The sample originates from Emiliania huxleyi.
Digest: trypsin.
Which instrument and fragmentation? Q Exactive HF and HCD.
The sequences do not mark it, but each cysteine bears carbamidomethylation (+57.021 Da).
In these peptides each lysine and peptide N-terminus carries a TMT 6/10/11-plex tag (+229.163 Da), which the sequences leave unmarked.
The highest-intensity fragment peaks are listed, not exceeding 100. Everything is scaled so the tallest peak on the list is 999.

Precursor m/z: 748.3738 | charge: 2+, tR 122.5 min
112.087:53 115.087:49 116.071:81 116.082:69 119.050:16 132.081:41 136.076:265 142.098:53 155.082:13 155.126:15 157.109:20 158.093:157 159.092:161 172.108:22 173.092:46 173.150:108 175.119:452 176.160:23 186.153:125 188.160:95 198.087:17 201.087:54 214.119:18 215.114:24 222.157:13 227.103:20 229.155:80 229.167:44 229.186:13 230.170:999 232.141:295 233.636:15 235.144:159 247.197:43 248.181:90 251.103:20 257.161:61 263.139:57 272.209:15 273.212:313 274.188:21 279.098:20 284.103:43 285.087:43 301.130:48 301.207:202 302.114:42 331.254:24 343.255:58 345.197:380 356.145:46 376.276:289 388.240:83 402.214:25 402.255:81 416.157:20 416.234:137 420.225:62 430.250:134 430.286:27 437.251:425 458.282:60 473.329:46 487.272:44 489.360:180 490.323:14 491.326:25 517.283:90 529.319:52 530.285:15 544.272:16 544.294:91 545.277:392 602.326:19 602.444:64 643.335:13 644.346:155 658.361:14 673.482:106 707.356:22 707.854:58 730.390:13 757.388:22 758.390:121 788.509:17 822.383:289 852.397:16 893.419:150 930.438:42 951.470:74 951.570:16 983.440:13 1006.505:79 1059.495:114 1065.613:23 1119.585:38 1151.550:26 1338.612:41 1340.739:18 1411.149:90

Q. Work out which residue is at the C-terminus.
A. The residue is arginine (R).

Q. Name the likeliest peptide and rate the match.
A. {"DAEVNWDYVR": "99%"}

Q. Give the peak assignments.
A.
immonium R-NH3 112.087
immonium Y 136.076
y1-H2O 157.109
y1-NH3 158.093
immonium W 159.092
y1 175.119
tag ion 230.170
y2-NH3 257.161
y2 274.188
b1 345.197
a2 388.240
int. NWD 416.157
b2 416.234
y3-NH3 420.225
y3 437.251
a3 517.283
b3 545.277
b4 644.346
a5 730.390
b5 758.390
y6 852.397
y7 951.470
b7 1059.495
y9 1151.550
Further peaks fit a co-eluting peptide: AEGGYDAILK (2+), giving y1 376.276, b2 430.250, b3 487.272, y2 489.360, b4 544.294, y3 602.444, y4 673.482, b5 707.356, y5 788.509, b6 822.383, b7 893.419, y6 951.570, b8 1006.505, y8 1065.613, b9 1119.585